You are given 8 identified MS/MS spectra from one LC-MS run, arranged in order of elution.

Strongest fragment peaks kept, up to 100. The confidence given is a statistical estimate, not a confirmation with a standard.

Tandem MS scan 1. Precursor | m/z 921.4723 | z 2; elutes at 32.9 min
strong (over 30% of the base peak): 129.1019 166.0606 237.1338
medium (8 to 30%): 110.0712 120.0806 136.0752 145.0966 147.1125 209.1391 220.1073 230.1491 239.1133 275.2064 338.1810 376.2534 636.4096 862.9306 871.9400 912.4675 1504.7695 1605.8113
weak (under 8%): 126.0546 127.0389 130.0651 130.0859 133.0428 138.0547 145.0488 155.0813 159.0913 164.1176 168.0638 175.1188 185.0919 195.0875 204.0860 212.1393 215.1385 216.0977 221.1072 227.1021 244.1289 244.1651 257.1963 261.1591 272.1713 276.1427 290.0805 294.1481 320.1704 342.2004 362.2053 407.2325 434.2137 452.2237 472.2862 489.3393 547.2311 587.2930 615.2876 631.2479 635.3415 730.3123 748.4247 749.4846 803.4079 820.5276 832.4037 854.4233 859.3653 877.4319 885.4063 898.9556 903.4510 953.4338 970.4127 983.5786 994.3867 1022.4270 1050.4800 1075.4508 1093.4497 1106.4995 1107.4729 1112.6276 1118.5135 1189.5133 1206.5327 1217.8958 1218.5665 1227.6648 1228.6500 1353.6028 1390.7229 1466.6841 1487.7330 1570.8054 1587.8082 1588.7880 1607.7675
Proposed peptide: VHTNYDEYAIFLTKK
Confidence: 0.99
Peak labels: [(237.1338, "b2+"), (129.1019, "y1-H2O+"), (110.0712, "imm(H)"), (1605.8113, "y13+"), (230.1491, "internal TK"), (338.1810, "b3+"), (120.0806, "imm(F)"), (912.4675, "prec-H2O++"), (209.1391, "a2+"), (636.4096, "y5+"), (239.1133, "internal HT"), (871.9400, "y14++"), (376.2534, "y3+"), (1504.7695, "y12+"), (275.2064, "y2+"), (862.9306, "y14-H2O++"), (136.0752, "imm(Y)"), (147.1125, "y1+"), (1227.6648, "y10+"), (1206.5327, "b10+"), (1390.7229, "y11+"), (1093.4497, "b9+"), (489.3393, "y4+"), (1588.7880, "y13-NH3+"), (1587.8082, "y13-H2O+"), (320.1704, "b3-H2O+"), (1022.4270, "b8+"), (130.0859, "y1-NH3+"), (859.3653, "b7+"), (615.2876, "b5+"), (820.5276, "y7+"), (1353.6028, "b11+"), (1112.6276, "y9+"), (212.1393, "internal TK-H2O"), (749.4846, "y6+"), (1075.4508, "b9-H2O+"), (216.0977, "internal TN"), (730.3123, "b6+"), (983.5786, "y8+"), (547.2311, "b9++"), (452.2237, "b4+"), (587.2930, "a5+"), (803.4079, "y13++"), (1189.5133, "b10-NH3+"), (434.2137, "b4-H2O+"), (1466.6841, "b12+"), (1487.7330, "y12-NH3+"), (257.1963, "y2-H2O+"), (261.1591, "internal IF"), (362.2053, "internal FLT"), (215.1385, "internal LT")]

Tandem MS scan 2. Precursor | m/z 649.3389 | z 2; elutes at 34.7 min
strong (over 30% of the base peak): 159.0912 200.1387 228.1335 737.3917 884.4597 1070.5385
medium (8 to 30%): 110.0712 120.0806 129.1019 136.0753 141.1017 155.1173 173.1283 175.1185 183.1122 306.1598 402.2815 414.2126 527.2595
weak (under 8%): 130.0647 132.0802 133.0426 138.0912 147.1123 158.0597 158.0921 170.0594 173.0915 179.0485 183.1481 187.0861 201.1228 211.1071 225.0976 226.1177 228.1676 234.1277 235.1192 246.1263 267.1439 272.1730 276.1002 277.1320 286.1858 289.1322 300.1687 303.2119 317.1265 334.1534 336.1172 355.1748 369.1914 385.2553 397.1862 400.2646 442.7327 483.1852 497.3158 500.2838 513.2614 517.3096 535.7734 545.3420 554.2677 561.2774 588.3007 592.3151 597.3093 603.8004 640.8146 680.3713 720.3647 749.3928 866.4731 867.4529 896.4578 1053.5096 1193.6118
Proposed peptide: NLWFGYDVKR
Confidence: 0.99
Peak labels: [(200.1387, "a2+"), (159.0912, "imm(W)"), (884.4597, "y7+"), (1070.5385, "y8+"), (737.3917, "y6+"), (228.1335, "b2+"), (414.2126, "b3+"), (175.1185, "y1+"), (120.0806, "imm(F)"), (402.2815, "y3+"), (136.0753, "imm(Y)"), (306.1598, "internal WF-CO"), (527.2595, "y8-NH3++"), (680.3713, "y5+"), (535.7734, "y8++"), (517.3096, "y4+"), (272.1730, "internal LW-CO"), (303.2119, "y2+"), (334.1534, "internal WF"), (397.1862, "b3-NH3+"), (300.1687, "internal LW"), (1053.5096, "y8-NH3+"), (442.7327, "y7++"), (720.3647, "y6-NH3+"), (158.0921, "y1-NH3+"), (336.1172, "internal GYD"), (592.3151, "y9++"), (286.1858, "y2-NH3+"), (385.2553, "y3-NH3+"), (483.1852, "internal FGYD"), (211.1071, "b2-NH3+"), (500.2838, "y4-NH3+"), (561.2774, "b4+")]

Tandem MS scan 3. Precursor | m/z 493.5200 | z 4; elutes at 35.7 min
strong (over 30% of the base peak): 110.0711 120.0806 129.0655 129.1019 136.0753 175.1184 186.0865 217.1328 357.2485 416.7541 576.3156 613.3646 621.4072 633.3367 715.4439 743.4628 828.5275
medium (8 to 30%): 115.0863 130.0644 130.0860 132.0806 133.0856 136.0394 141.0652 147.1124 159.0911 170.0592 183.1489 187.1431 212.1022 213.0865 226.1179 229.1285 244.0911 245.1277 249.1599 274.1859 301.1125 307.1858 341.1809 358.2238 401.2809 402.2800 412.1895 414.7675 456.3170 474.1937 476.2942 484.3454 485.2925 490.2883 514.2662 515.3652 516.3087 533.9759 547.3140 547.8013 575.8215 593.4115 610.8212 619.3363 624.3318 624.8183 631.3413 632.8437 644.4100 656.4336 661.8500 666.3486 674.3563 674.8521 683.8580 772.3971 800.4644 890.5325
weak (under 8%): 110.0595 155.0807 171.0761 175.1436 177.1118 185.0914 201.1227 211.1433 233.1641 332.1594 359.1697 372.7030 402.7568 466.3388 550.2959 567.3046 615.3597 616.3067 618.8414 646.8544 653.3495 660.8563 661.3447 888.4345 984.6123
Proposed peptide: AGGADPDKFQGVIAELKVR
Confidence: 0.99
Peak labels: [(120.0806, "imm(F)"), (715.4439, "y6+"), (129.0655, "b2+"), (186.0865, "b3+"), (175.1184, "y1+"), (828.5275, "y7+"), (644.4100, "y5+"), (533.9759, "y14+++"), (515.3652, "y4+"), (402.2800, "y3+"), (358.2238, "y6++"), (244.0911, "internal GAD"), (414.7675, "y7++"), (341.1809, "internal PDK"), (800.4644, "y14++"), (301.1125, "internal GGAD"), (274.1859, "y2+"), (984.6123, "y9+"), (616.3067, "internal PDKFQ")]

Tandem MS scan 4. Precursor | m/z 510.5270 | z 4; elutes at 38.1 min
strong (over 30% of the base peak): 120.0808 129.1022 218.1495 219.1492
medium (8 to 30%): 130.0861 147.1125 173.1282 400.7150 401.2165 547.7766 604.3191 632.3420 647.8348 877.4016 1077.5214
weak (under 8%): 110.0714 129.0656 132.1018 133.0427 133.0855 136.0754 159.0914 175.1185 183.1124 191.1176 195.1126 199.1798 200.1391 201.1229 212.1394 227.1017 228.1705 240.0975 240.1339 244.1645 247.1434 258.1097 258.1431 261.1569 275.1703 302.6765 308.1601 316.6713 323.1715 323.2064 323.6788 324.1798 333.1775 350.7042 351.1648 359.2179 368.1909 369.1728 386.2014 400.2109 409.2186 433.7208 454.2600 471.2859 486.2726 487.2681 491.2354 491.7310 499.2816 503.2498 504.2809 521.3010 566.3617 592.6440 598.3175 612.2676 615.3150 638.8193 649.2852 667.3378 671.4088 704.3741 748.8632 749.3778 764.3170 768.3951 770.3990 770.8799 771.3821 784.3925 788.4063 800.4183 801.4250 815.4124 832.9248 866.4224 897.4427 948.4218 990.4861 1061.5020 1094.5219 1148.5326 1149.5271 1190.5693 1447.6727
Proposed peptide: FVKEQLSLLDRFTEDAK
Confidence: 0.99
Peak labels: [(120.0808, "imm(F)"), (129.1022, "y1-H2O+"), (218.1495, "y2+"), (219.1492, "a2+"), (147.1125, "y1+"), (647.8348, "y11++"), (1077.5214, "y9-NH3+"), (130.0861, "y1-NH3+"), (547.7766, "y9++"), (604.3191, "y10++"), (632.3420, "b5+"), (200.1391, "y2-H2O+"), (201.1229, "y2-NH3+"), (247.1434, "b2+"), (598.3175, "y15+++"), (832.9248, "y14++"), (333.1775, "y3+"), (491.2354, "y8++"), (486.2726, "b4-H2O+"), (433.7208, "y7++"), (258.1097, "internal EQ"), (308.1601, "b5-NH3++"), (240.1339, "internal KE-H2O"), (386.2014, "internal KEQ"), (504.2809, "b4+"), (228.1705, "internal VK"), (704.3741, "y12++"), (240.0975, "internal EQ-H2O"), (615.3150, "b5-NH3+"), (258.1431, "internal KE"), (316.6713, "b5++"), (521.3010, "b9-NH3++"), (368.1909, "internal KEQ-H2O")]

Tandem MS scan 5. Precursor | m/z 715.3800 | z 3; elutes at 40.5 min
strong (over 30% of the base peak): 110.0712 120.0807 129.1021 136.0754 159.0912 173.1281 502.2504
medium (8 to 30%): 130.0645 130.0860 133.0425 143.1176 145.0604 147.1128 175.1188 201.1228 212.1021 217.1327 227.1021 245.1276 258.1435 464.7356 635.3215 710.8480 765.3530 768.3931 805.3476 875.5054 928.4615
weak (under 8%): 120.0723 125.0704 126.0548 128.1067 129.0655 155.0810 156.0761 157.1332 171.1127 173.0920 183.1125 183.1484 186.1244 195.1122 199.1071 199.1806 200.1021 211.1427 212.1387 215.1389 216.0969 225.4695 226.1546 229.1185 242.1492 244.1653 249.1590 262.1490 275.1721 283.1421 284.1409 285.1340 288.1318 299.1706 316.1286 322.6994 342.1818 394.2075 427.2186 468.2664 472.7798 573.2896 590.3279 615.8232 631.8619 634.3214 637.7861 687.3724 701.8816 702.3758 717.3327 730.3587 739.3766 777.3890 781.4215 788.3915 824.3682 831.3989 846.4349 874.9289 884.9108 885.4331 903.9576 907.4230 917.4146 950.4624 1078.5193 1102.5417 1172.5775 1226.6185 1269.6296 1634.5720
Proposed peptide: KKSDVGFLPPFPTLDPEEK
Confidence: 0.90
Peak labels: [(129.1021, "b2++"), (120.0807, "imm(F)"), (502.2504, "y4+"), (928.4615, "y8+"), (635.3215, "y11++"), (147.1128, "y1+"), (875.5054, "b8+"), (130.0860, "y1-NH3+"), (258.1435, "y2-H2O+"), (464.7356, "y8++"), (1172.5775, "y10+"), (831.3989, "y7+"), (1269.6296, "y11+"), (299.1706, "b6-H2O++"), (342.1818, "internal PPF"), (730.3587, "y6+"), (427.2186, "internal PTLD")]

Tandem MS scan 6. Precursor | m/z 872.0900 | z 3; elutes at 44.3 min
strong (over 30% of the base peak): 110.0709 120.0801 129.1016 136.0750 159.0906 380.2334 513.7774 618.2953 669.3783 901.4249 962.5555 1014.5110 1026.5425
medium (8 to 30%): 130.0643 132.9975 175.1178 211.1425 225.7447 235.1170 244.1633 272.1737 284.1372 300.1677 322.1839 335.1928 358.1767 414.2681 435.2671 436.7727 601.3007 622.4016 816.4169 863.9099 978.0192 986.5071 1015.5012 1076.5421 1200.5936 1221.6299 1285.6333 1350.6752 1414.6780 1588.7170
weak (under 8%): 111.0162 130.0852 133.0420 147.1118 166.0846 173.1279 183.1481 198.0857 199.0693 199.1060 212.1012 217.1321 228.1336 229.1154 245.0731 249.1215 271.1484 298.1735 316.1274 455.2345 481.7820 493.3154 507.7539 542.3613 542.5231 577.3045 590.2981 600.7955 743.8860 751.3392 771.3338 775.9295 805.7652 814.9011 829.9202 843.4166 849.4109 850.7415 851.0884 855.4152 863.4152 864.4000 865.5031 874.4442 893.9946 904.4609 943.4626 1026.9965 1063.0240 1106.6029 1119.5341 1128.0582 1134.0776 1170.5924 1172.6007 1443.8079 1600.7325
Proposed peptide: RNPSYPWLWEDGSPLM(+15.99)PHLFR
Confidence: 0.99
Peak labels: [(159.0906, "imm(W)"), (1014.5110, "b8+"), (669.3783, "y5+"), (618.2953, "b5+"), (136.0750, "imm(Y)"), (120.0801, "imm(F)"), (110.0709, "imm(H)"), (901.4249, "b7+"), (962.5555, "y8-CH4SO+"), (1026.5425, "y8+"), (513.7774, "y8++"), (358.1767, "b6++"), (235.1170, "internal PH"), (284.1372, "internal PW"), (1221.6299, "y11-CH4SO+"), (272.1737, "internal WL-CO"), (175.1178, "y1+"), (986.5071, "a8+"), (300.1677, "internal WL"), (816.4169, "y6+"), (435.2671, "y3+"), (322.1839, "y2+"), (1200.5936, "b9+"), (1285.6333, "y11+"), (1588.7170, "b13+"), (211.1425, "internal PL"), (1350.6752, "y12-CH4SO+"), (1414.6780, "y12+"), (335.1928, "y5++"), (1170.5924, "y10+"), (590.2981, "a5+"), (481.7820, "y8-CH4SO++"), (245.0731, "internal ED"), (1106.6029, "y10-CH4SO+"), (316.1274, "internal WE"), (1600.7325, "y13+"), (751.3392, "b12++"), (865.5031, "y7-CH4SO+"), (455.2345, "b4+"), (183.1481, "internal PL-CO"), (271.1484, "b2+"), (212.1012, "internal NP"), (298.1735, "internal SPL"), (507.7539, "b8++"), (600.7955, "b9++")]

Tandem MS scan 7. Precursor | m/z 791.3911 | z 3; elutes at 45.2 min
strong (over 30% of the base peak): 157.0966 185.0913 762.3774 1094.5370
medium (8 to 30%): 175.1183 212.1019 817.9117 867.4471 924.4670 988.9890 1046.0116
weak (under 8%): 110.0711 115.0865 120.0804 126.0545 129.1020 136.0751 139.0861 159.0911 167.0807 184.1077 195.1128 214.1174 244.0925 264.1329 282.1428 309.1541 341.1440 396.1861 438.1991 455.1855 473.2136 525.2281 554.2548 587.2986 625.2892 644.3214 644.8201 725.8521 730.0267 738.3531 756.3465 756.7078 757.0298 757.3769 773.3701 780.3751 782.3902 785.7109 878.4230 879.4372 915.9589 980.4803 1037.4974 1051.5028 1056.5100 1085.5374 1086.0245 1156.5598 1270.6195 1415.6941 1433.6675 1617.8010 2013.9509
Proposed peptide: SPPNENVAIYNPFRPWWER
Confidence: 0.99
Peak labels: [(1094.5370, "y17++"), (157.0966, "a2+"), (762.3774, "y18+++"), (185.0913, "b2+"), (817.9117, "y12++"), (1046.0116, "y16++"), (175.1183, "y1+"), (924.4670, "y14++"), (867.4471, "y13++"), (988.9890, "y15++"), (212.1019, "internal PN"), (1086.0245, "y17-NH3++"), (730.0267, "y17+++"), (725.8521, "y10++"), (782.3902, "y11++"), (136.0751, "imm(Y)"), (264.1329, "b3-H2O+"), (341.1440, "internal PNE"), (773.3701, "y5+"), (120.0804, "imm(F)"), (1156.5598, "y8-NH3+"), (455.1855, "internal PNEN"), (167.0807, "b2-H2O+"), (282.1428, "b3+"), (473.2136, "y3-NH3+"), (980.4803, "y15-NH3++"), (1037.4974, "y16-NH3++"), (554.2548, "internal PNENV"), (1433.6675, "y10-NH3+"), (159.0911, "imm(W)"), (195.1128, "internal PP"), (587.2986, "y8++"), (915.9589, "y14-NH3++"), (525.2281, "b5+"), (625.2892, "internal PNENVA"), (438.1991, "internal PPNE"), (184.1077, "internal PN-CO"), (244.0925, "internal NE"), (214.1174, "internal NV"), (1617.8010, "y12-NH3+"), (309.1541, "internal PPN"), (756.3465, "y5-NH3+"), (644.8201, "y9++ iso1"), (644.3214, "y9++"), (396.1861, "b4+"), (785.7109, "prec-NH3+++")]

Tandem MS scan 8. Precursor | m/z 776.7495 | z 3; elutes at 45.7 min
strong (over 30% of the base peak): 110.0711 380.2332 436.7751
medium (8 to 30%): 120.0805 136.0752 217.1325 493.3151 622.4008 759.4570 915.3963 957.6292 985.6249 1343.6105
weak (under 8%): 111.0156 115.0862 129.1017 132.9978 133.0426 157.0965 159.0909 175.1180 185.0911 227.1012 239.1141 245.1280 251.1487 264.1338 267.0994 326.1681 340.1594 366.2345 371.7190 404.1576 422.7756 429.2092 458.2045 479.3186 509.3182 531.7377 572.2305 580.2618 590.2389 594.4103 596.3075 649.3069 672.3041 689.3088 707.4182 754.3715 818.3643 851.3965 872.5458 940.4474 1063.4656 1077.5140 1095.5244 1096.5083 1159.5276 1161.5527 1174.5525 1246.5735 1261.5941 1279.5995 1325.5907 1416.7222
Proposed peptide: RGVPVLHLIPSPFPEVWHTM(+15.99)
Confidence: 0.99
Peak labels: [(380.2332, "b7++"), (436.7751, "b8++"), (110.0711, "imm(H)"), (622.4008, "b6+"), (915.3963, "y7+"), (120.0805, "imm(F)"), (1343.6105, "y11+"), (985.6249, "b9+"), (217.1325, "internal PF-CO"), (493.3151, "b9++"), (957.6292, "a9+"), (759.4570, "b7+"), (129.1017, "internal GV-CO"), (1279.5995, "y11-CH4SO+"), (245.1280, "internal PF"), (404.1576, "y3+"), (1159.5276, "y9+"), (872.5458, "b8+"), (185.0911, "internal PS"), (580.2618, "y9++"), (594.4103, "a6+"), (590.2389, "y4+"), (851.3965, "y7-CH4SO+"), (159.0909, "imm(W)"), (251.1487, "internal LH"), (157.0965, "internal GV"), (1325.5907, "y11-H2O+"), (458.2045, "y7++"), (509.3182, "b5+"), (1095.5244, "y9-CH4SO+"), (227.1012, "internal PE"), (689.3088, "y5+"), (649.3069, "internal PEVWH"), (267.0994, "y2+"), (672.3041, "y11++"), (572.2305, "y4-H2O+"), (371.7190, "b7-NH3++"), (531.7377, "y8++"), (707.4182, "b13++"), (340.1594, "y3-CH4SO+"), (239.1141, "internal HT"), (326.1681, "internal PEV"), (429.2092, "internal PSPF")]

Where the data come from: Material from Homo sapiens was analysed. Sample conditions: material: urine; clinical group: healthy; extract: protein fraction (ultrafiltration retentate, digested); fraction: fraction 7-9; method: LC-MS/MS, Q Exactive. Fragmentation | HCD.